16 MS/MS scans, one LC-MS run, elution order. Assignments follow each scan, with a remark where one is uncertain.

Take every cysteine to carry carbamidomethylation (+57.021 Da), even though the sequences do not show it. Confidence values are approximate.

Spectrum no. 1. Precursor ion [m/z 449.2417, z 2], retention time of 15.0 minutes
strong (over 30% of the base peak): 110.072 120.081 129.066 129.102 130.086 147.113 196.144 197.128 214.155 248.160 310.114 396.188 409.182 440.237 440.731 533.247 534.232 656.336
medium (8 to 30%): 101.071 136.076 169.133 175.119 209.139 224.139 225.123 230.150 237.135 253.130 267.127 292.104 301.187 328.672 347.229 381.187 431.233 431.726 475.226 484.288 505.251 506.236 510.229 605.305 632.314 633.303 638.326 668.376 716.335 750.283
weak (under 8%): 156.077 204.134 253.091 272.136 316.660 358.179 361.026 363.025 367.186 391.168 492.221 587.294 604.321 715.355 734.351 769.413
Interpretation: QIGDHVTK, probability 99%
Modified residues: none; Formula: C38H64N12O13; Monoisotopic mass: 896.4716 Da; Neutral mass: 896.469 Da
Assigned peaks: 101.071 (a1+), 110.072 (immonium H), 129.102 (y1-H2O+), 130.086 (y1-NH3+), 147.113 (y1+), 209.139 (internal-HV-CO), 214.155 (a2+), 224.139 (b2-H2O+), 225.123 (b2-NH3+), 230.150 (y2-H2O+), 237.135 (internal-HV), 248.160 (y2+), 253.091 (internal-DH), 267.127 (b5-H2O++), 310.114 (internal-GDH), 316.660 (b6-H2O++), 328.672 (y6++), 347.229 (y3+), 367.186 (b7-H2O++), 396.188 (b4-H2O+), 409.182 (internal-GDHV), 440.237 (precursor-H2O++), 440.731 (precursor-NH3++), 484.288 (y4+), 533.247 (b5-H2O+), 534.232 (b5-NH3+), 632.314 (b6-H2O+), 633.303 (b6-NH3+), 638.326 (y6-H2O+), 656.336 (y6+), 734.351 (b7-NH3+), 769.413 (y7+)

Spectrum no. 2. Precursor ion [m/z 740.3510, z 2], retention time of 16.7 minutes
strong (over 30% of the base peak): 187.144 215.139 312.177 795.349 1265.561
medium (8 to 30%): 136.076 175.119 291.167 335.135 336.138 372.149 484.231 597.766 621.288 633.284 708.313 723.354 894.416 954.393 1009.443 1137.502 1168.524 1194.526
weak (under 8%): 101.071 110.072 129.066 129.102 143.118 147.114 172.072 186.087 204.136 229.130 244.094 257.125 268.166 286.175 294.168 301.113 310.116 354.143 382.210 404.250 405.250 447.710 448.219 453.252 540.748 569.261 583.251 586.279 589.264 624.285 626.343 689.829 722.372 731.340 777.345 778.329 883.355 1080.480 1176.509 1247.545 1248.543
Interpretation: TLAGGADVSSHGDHR, probability 99%
Modified residues: none; Formula: C59H94N22O23; Monoisotopic mass: 1478.6862 Da; Neutral mass: 1478.687 Da
Assigned peaks: 101.071 (internal-AG-CO), 110.072 (immonium H), 129.066 (internal-AG), 175.119 (y1+), 186.087 (internal-AGG), 187.144 (a2+), 215.139 (b2+), 244.094 (internal-GAD), 257.125 (internal-AGGA), 268.166 (b3-H2O+), 286.175 (b3+), 294.168 (y2-H2O+), 301.113 (internal-GGAD), 310.116 (internal-HGD), 312.177 (y2+), 382.210 (b5-H2O+), 447.710 (y8++), 484.231 (y4+), 540.748 (y10++), 569.261 (y11++), 586.279 (b7+), 597.766 (y12++), 621.288 (y5+), 624.285 (y13-H2O++), 633.284 (y13++), 689.829 (y14++), 708.313 (y6+), 731.340 (precursor-H2O++), 777.345 (y7-H2O+), 778.329 (y7-NH3+), 795.349 (y7+), 894.416 (y8+), 1009.443 (y9+), 1080.480 (y10+), 1137.502 (y11+), 1168.524 (b13+), 1176.509 (y12-H2O+), 1194.526 (y12+), 1247.545 (y13-H2O+), 1248.543 (y13-NH3+), 1265.561 (y13+)

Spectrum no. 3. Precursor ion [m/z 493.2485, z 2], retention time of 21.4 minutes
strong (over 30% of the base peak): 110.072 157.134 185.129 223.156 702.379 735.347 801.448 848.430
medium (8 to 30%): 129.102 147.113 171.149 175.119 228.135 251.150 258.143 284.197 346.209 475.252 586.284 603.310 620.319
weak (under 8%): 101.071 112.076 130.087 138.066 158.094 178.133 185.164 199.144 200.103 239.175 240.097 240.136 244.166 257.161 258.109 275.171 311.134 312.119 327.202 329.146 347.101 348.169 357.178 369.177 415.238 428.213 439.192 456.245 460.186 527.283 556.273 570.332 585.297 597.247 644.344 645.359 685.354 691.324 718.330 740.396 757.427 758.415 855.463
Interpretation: HLDACITR, probability 99%
Modified residues: only the fixed ones; Formula: C40H68N14O13S; Monoisotopic mass: 984.4811 Da; Neutral mass: 984.482 Da
Assigned peaks: 110.072 (immonium H), 158.094 (y1-NH3+), 175.119 (y1+), 223.156 (a2+), 251.150 (b2+), 347.101 (internal-DAC), 348.169 (b3-H2O+), 460.186 (internal-LDAC), 597.247 (b5+), 620.319 (y5+), 735.347 (y6+), 848.430 (y7+)
Probable co-eluting peptide: AIVVQEAQK [z=2] - 147.113 (y1+), 185.129 (b2+), 275.171 (y2+), 284.197 (b3+), 346.209 (y3+), 475.252 (y4+), 603.310 (y5+), 702.379 (y6+), 801.448 (y7+)

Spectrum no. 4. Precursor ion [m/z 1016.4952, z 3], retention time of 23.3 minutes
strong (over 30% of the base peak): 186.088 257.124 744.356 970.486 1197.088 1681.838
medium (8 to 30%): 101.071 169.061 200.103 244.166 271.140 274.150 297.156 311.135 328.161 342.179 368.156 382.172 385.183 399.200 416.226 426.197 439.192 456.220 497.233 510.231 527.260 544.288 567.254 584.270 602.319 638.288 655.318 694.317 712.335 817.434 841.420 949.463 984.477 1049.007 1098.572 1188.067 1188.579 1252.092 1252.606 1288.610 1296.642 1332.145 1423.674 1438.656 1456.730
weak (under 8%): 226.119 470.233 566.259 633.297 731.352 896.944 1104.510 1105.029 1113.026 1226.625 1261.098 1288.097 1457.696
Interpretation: GQAQAAQPAQEASQPQTEQKPAAETEQPK, probability 99%
Modified residues: none; Formula: C126H203N39O49; Monoisotopic mass: 3046.4592 Da; Neutral mass: 3046.464 Da
Assigned peaks: 101.071 (immonium Q), 169.061 (b2-NH3+), 186.088 (b2+), 200.103 (internal-QA), 226.119 (internal-QP), 244.166 (y2+), 257.124 (b3+), 271.140 (internal-AQA), 297.156 (internal-AQP), 328.161 (internal-QAQ), 342.179 (internal-AQAA), 368.156 (b4-NH3+), 385.183 (b4+), 399.200 (internal-QAQA), 426.197 (internal-PAQE), 439.192 (b5-NH3+), 456.220 (b5+), 497.233 (internal-PAQEA), 510.231 (b6-NH3+), 527.260 (b6+), 584.270 (internal-PQTEQ), 602.319 (y5+), 638.288 (b7-NH3+), 655.318 (b7+), 731.352 (y6+), 841.420 (y15++), 896.944 (y16-NH3++), 970.486 (y9+), 984.477 (y18++), 1049.007 (y19++), 1098.572 (y10+), 1104.510 (y20-NH3++), 1113.026 (y20++), 1188.067 (y22-H2O++), 1188.579 (y22-NH3++), 1197.088 (y22++), 1226.625 (y11+), 1252.092 (y23-H2O++), 1252.606 (y23-NH3++), 1261.098 (y23++), 1288.097 (y24-NH3++), 1288.610 (y24-NH3++ 13C), 1296.642 (y24++), 1332.145 (y25++), 1456.730 (y13+), 1681.838 (y15+)

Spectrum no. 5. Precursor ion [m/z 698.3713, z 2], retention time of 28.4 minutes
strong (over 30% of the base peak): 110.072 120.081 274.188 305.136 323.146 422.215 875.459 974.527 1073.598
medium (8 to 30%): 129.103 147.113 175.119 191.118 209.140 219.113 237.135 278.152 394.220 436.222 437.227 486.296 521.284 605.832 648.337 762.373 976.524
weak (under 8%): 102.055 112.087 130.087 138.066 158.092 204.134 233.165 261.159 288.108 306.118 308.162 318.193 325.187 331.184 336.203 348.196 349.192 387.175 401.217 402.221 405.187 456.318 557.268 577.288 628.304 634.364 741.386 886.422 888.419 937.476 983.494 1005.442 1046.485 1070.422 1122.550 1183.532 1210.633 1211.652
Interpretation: GQHVVINASTDVR, probability 99%
Modified residues: none; Formula: C58H98N20O20; Monoisotopic mass: 1394.7266 Da; Neutral mass: 1394.728 Da
Assigned peaks: 110.072 (immonium H), 112.087 (immonium R-NH3), 158.092 (a2+), 175.119 (y1+), 209.140 (internal-HV-CO), 237.135 (internal-HV), 274.188 (y2+), 305.136 (b3-H2O+), 306.118 (b3-NH3+), 323.146 (b3+), 336.203 (internal-HVV), 394.220 (a4+), 405.187 (b4-NH3+), 422.215 (b4+), 521.284 (b5+), 605.832 (y11++), 634.364 (b6+), 648.337 (y6+), 762.373 (y7+), 875.459 (y8+), 974.527 (y9+), 1073.598 (y10+), 1122.550 (b11+)

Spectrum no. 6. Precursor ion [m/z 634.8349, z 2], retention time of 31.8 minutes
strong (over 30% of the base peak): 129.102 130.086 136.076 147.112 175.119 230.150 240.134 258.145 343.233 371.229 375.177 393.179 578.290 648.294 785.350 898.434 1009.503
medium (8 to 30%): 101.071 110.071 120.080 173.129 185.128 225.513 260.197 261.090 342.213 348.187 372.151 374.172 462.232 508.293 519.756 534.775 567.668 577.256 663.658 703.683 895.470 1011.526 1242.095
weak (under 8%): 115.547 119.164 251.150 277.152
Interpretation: ISGLIHADEASR, probability 99%
Modified residues: none; Formula: C53H89N17O19; Monoisotopic mass: 1267.6521 Da; Neutral mass: 1267.655 Da
Assigned peaks: 110.071 (immonium H), 173.129 (a2+), 175.119 (y1+), 230.150 (a3+), 240.134 (b3-H2O+), 251.150 (internal-IH), 258.145 (b3+), 343.233 (a4+), 371.229 (b4+), 393.179 (y7++), 462.232 (y4+), 534.775 (y10++), 577.256 (y5+), 578.290 (y11++), 648.294 (y6+), 785.350 (y7+), 898.434 (y8+), 1011.526 (y9+)

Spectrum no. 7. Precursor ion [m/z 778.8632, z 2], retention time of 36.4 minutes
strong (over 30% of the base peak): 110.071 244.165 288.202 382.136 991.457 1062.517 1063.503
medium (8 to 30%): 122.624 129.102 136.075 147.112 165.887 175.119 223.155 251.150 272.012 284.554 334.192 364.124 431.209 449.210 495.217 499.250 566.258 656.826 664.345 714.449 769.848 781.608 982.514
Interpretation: EDHIAGEITSAEER, probability 90%
Modified residues: none; Formula: C63H101N19O27; Monoisotopic mass: 1555.7114 Da; Neutral mass: 1555.712 Da
Assigned peaks: 110.071 (immonium H), 175.119 (y1+), 223.155 (internal-HI-CO), 251.150 (internal-HI), 364.124 (b3-H2O+), 382.136 (b3+), 495.217 (b4+), 566.258 (b5+), 656.826 (y12++), 769.848 (precursor-H2O++), 991.457 (y9+), 1062.517 (y10+)

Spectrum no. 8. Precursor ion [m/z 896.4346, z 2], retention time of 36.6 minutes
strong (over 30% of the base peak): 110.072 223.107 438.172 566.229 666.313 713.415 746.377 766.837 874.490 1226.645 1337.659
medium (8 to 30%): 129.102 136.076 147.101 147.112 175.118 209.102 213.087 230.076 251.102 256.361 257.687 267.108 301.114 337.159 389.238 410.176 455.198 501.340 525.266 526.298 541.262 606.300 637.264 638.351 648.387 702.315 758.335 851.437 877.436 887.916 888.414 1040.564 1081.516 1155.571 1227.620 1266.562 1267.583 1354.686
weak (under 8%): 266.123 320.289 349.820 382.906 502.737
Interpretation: NDAHQADSSLNLHELK, probability 99%
Modified residues: none; Formula: C74H118N24O28; Monoisotopic mass: 1790.8547 Da; Neutral mass: 1790.855 Da
Assigned peaks: 110.072 (immonium H), 129.102 (y1-H2O+), 147.112 (y1+), 209.102 (internal-AH), 230.076 (b2+), 266.123 (internal-HQ), 267.108 (internal-HE), 301.114 (b3+), 337.159 (internal-AHQ), 389.238 (y3+), 410.176 (a4+), 438.172 (b4+), 526.298 (y4+), 566.229 (b5+), 637.264 (b6+), 702.315 (b13++), 746.377 (y13++), 766.837 (b14++), 887.916 (precursor-NH3++), 888.414 (precursor-NH3++ 13C), 1040.564 (y9+), 1226.645 (y11+), 1266.562 (b12+), 1337.659 (y12-NH3+), 1354.686 (y12+)

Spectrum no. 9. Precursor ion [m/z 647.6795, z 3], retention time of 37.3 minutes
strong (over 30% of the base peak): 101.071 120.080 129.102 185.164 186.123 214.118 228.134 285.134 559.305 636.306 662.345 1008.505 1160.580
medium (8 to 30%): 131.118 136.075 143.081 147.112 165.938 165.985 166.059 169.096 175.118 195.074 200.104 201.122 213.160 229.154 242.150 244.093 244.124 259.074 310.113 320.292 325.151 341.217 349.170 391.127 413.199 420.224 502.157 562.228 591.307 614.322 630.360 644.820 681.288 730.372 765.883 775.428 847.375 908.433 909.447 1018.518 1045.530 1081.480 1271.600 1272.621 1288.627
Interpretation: VLQAAAVQDDGSVKPISDK, probability 90%
Modified residues: none; Formula: C83H141N23O30; Monoisotopic mass: 1940.0215 Da; Neutral mass: 1940.017 Da
Assigned peaks: 101.071 (immonium Q), 129.102 (y1-H2O+), 147.112 (y1+), 185.164 (a2+), 213.160 (b2+), 214.118 (internal-AAA), 242.150 (internal-AAV), 341.217 (b3+), 349.170 (y3+), 413.199 (internal-PISD), 559.305 (y5+), 636.306 (y12-NH3++), 644.820 (y12++), 1160.580 (y11+), 1271.600 (y12-NH3+), 1288.627 (y12+)
Probable co-eluting peptide: EM[+15.9949]DQLASEVTR [z=2] - 175.118 (y1+), 591.307 (y5+), 662.345 (y6+), 775.428 (y7+), 1018.518 (y9+)

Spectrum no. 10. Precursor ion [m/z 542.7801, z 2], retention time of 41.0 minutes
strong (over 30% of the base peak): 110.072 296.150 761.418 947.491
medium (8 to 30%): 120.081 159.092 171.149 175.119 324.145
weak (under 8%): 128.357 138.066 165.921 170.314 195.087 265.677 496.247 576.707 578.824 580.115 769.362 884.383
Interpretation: HWGLTVSER, probability 90%
Modified residues: none; Formula: C48H73N15O14; Monoisotopic mass: 1083.5461 Da; Neutral mass: 1083.546 Da
Assigned peaks: 110.072 (immonium H), 159.092 (immonium W), 175.119 (y1+), 296.150 (a2+), 324.145 (b2+), 761.418 (y7+), 947.491 (y8+)

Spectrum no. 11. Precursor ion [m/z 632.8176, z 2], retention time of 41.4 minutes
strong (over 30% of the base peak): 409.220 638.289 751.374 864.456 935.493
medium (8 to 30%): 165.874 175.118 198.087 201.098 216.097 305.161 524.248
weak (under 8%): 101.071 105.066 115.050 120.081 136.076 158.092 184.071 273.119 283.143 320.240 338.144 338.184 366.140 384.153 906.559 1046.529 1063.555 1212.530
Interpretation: GGSQALLNDAYR, probability 50%; or GGSQALINDAYR, probability 50%
Neutral mass: 1263.621 Da
Assigned peaks under the best match: 101.071 (immonium Q), 115.050 (b2+), 136.076 (immonium Y), 158.092 (y1-NH3+), 175.118 (y1+), 184.071 (b3-H2O+), 198.087 (internal-SQ-H2O), 216.097 (internal-SQ), 273.119 (internal-GSQ), 338.184 (y2+), 384.153 (b5-NH3+), 409.220 (y3+), 524.248 (y4+), 638.289 (y5+), 751.374 (y6+), 864.456 (y7+), 935.493 (y8+), 1046.529 (y9-NH3+), 1063.555 (y9+)

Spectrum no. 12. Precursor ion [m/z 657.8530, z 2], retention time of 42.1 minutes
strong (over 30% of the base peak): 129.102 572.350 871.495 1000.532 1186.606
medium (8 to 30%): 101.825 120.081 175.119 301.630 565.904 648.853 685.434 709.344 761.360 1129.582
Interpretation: KGEEGELGINIR, probability 99%
Modified residues: none; Formula: C55H95N17O20; Monoisotopic mass: 1313.6939 Da; Neutral mass: 1313.691 Da
Assigned peaks: 175.119 (y1+), 572.350 (y5+), 648.853 (precursor-H2O++), 685.434 (y6+), 871.495 (y8+), 1000.532 (y9+), 1129.582 (y10+), 1186.606 (y11+)

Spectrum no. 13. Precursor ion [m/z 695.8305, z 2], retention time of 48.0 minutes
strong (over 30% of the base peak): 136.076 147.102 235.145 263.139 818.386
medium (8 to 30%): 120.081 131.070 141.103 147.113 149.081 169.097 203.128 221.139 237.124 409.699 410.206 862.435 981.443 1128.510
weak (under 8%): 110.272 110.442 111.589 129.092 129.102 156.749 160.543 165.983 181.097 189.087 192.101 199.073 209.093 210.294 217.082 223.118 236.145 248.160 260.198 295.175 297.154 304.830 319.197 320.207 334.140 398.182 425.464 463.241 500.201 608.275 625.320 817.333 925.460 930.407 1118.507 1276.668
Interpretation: YVFYPADTDTAK, probability 90%
Modified residues: none; Formula: C65H91N13O21; Monoisotopic mass: 1389.6452 Da; Neutral mass: 1389.646 Da
Assigned peaks: 120.081 (immonium F), 129.102 (y1-H2O+), 136.076 (immonium Y), 141.103 (internal-PA-CO), 147.113 (y1+), 169.097 (internal-PA), 189.087 (internal-DT-CO), 199.073 (internal-DT-H2O), 217.082 (internal-DT), 235.145 (a2+), 263.139 (b2+), 319.197 (y3+), 409.699 (y8++), 410.206 (b3+), 500.201 (internal-PADTD), 818.386 (y8+), 981.443 (y9+), 1128.510 (y10+)

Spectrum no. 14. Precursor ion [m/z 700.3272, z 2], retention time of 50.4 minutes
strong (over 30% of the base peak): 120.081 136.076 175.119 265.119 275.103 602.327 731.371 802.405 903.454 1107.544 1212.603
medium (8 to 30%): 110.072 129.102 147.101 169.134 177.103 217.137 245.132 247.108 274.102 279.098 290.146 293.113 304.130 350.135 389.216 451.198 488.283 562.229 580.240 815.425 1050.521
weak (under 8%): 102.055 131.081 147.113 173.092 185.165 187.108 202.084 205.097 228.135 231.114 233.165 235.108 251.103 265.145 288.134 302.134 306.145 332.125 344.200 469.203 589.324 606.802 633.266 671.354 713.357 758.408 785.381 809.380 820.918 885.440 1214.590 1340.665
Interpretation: EYGFTAENVVDR, probability 99%
Modified residues: none; Formula: C61H90N16O22; Monoisotopic mass: 1398.6416 Da; Neutral mass: 1398.640 Da
Assigned peaks: 102.055 (a1+), 120.081 (immonium F), 136.076 (immonium Y), 173.092 (internal-TA), 175.119 (y1+), 177.103 (internal-GF-CO), 205.097 (internal-GF), 265.119 (a2+), 275.103 (b2-H2O+), 288.134 (internal-GFT-H2O), 290.146 (y2+), 293.113 (b2+), 302.134 (internal-TAE), 306.145 (internal-GFT), 332.125 (b3-H2O+), 350.135 (b3+), 389.216 (y3+), 488.283 (y4+), 580.240 (b5-H2O+), 602.327 (y5+), 713.357 (y6-H2O+), 731.371 (y6+), 785.381 (y7-NH3+), 802.405 (y7+), 885.440 (y8-H2O+), 903.454 (y8+), 1050.521 (y9+), 1107.544 (y10+)

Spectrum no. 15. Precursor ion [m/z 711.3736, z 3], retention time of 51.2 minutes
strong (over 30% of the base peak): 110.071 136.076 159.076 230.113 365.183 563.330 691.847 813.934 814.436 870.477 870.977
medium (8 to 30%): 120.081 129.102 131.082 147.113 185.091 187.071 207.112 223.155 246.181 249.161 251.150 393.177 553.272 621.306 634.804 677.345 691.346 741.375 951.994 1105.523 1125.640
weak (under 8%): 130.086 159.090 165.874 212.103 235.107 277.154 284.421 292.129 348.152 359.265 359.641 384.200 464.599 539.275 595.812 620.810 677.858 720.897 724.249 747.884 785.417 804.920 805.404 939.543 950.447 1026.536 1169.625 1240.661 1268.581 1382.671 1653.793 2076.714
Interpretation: TGAYIGEVTDVRPNHYLVK, probability 99%
Modified residues: none; Formula: C96H150N26O29; Monoisotopic mass: 2131.1062 Da; Neutral mass: 2131.099 Da
Assigned peaks: 110.071 (immonium H), 129.102 (y1-H2O+), 130.086 (y1-NH3+), 131.082 (a2+), 136.076 (immonium Y), 147.113 (y1+), 159.076 (b2+), 187.071 (internal-GE), 207.112 (internal-AY-CO), 212.103 (b3-H2O+), 230.113 (b3+), 235.107 (internal-AY), 246.181 (y2+), 249.161 (internal-YI-CO), 277.154 (internal-YI), 292.129 (internal-GAY), 359.265 (y3+), 365.183 (a4+), 393.177 (b4+), 563.330 (y9++), 720.897 (y12++), 785.417 (y13++), 804.920 (y14-H2O++), 813.934 (y14++), 814.436 (y14++ 13C), 870.477 (y7+), 1125.640 (y9+)

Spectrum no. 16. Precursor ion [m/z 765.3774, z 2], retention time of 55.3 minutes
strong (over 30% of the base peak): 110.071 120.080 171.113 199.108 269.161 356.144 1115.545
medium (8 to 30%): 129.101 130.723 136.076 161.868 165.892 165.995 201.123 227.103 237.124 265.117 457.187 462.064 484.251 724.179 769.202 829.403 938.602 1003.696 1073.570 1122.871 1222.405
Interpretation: TPEEVTEFLSQHI, probability 90%
Modified residues: none; Formula: C68H104N16O24; Monoisotopic mass: 1528.7409 Da; Neutral mass: 1528.740 Da
Assigned peaks: 110.071 (immonium H), 120.080 (immonium F), 171.113 (a2+), 199.108 (b2+), 201.123 (internal-VT), 227.103 (internal-PE), 269.161 (y2+), 356.144 (internal-PEE), 484.251 (y4+), 1073.570 (y9+)

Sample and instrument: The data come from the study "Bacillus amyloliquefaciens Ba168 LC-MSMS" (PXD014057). This one is from Bacillus amyloliquefaciens. Culture supernatant proteins precipitated with ammonium sulfate, FASP digestion with trypsin, C18 desalting; nanoLC-MS/MS on C18 (60 min gradient) with Q Exactive, positive mode, data-dependent top10 HCD. The sample: strain: Ba168 (CGMCC 6462); material: culture supernatant proteins; medium: inorganic nitrogen medium (glucose, ammonium sulfate); time: 72 h; extract: ammonium sulfate precipitate, tryptic digest. Cleaved with trypsin. These spectra were measured on Q Exactive.